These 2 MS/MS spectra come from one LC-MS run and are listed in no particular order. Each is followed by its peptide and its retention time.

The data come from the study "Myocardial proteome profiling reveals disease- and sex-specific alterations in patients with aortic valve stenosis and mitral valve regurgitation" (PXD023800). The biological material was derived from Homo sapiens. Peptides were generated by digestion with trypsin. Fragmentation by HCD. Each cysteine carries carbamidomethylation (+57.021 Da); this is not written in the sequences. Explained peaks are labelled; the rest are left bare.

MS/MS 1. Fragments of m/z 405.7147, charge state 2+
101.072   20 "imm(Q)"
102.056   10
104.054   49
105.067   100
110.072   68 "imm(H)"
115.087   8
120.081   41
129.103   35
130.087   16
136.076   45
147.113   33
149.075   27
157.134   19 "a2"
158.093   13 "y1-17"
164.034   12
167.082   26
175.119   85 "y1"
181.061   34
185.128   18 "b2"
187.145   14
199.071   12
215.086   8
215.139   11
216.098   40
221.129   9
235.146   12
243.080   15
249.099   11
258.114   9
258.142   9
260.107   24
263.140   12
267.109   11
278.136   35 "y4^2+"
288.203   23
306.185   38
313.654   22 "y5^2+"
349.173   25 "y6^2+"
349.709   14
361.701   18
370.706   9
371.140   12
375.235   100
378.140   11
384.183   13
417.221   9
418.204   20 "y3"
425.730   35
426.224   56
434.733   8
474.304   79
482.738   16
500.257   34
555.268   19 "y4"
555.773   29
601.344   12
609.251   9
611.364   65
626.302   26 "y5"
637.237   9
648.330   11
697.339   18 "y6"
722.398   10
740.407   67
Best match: LAAHQDR 95%
tR = 30.8 min

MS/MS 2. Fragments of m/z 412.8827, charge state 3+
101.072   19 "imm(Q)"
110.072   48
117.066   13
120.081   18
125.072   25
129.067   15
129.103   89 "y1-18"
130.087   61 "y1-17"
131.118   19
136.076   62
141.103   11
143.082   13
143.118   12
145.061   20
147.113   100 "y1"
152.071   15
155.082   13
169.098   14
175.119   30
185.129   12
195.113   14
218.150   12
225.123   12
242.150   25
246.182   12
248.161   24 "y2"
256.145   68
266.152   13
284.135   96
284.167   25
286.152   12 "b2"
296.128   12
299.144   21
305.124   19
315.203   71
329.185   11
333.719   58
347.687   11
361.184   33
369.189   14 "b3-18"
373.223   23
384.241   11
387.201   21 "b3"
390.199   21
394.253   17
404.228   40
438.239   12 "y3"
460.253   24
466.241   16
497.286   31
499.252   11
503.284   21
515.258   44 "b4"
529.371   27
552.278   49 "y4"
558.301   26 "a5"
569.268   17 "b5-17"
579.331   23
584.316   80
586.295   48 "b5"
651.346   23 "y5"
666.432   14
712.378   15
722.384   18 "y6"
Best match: RETQAVNW[Trp->Kynurenin]TK 90%
tR = 19.4 min